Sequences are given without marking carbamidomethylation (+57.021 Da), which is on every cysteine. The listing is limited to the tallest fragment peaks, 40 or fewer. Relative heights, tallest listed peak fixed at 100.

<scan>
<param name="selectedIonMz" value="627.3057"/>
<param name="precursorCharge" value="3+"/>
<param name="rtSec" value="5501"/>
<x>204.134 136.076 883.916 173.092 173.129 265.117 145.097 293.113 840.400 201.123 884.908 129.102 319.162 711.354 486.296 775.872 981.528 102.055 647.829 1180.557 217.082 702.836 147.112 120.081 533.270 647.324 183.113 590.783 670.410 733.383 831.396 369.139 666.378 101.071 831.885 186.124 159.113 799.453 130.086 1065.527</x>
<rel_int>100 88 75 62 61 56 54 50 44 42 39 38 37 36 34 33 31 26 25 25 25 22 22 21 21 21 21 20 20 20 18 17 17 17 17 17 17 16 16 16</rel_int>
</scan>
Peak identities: none
Leading candidate: no peptide assigned
Observed mass: 1878.895 Da

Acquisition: Protease used: trypsin. Precursors were fragmented using HCD; instrument: Q Exactive HF.